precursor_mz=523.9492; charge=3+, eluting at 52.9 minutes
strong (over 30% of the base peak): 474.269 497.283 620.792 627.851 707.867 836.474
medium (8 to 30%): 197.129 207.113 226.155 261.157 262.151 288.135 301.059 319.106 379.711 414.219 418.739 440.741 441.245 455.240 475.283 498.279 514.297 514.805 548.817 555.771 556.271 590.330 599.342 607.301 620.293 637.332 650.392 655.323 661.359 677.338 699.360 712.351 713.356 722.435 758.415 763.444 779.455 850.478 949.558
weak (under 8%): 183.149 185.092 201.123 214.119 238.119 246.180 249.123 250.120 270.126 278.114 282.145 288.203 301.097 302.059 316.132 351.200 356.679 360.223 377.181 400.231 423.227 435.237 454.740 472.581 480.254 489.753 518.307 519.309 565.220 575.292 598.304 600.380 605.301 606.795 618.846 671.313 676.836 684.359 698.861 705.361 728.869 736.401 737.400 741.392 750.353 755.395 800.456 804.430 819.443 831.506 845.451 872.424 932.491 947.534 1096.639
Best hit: (ac)-LC(cam)GTFLGGPKPPQR
Estimated confidence: 99%
Modifications: acetylation on the N-terminus and carbamidomethylation on C2; Precursor mass error: +7.9 ppm; Share of listed intensity explained: 44%; Cleavages seen: 10 of 13; Precursor neutral mass: 1568.826 Da; Residues whose order the peaks leave open: P9-K10, P12-R14
Explained peaks:
m/z 226.155: internal-PK
m/z 249.123: internal-TF
m/z 288.135: a2
m/z 301.097: internal-C(cam)GT-H2O
m/z 316.132: b2
m/z 319.106: internal-C(cam)GT
m/z 400.231: y3
m/z 418.739: y8++
m/z 475.283: y9++
m/z 480.254: y4-NH3
m/z 497.283: y4
m/z 548.817: y10++
m/z 590.330: y11-H2O++
m/z 599.342: y11++
m/z 618.846: y12-H2O++
m/z 627.851: y12++
m/z 698.861: y13-H2O++
m/z 699.360: y13-NH3++
m/z 707.867: y13++
m/z 722.435: y6
m/z 779.455: y7
m/z 819.443: y8-NH3
m/z 836.474: y8
m/z 949.558: y9

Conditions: The sample material stems from Homo sapiens. The study asks which proteins released by acute myeloid leukemia blasts, as soluble secretome or in extracellular vesicles such as exosomes, might mediate apoptosis resistance in the bone marrow microenvironment. This part holds Q Exactive runs of AML exosome preparations. Experimental condition: material: exosomes (extracellular vesicles) from AML blasts; clinical group: acute myeloid leukemia; method: LC-MS/MS, Q Exactive. The peptides result from digestion with trypsin. Precursor fragmentation: HCD.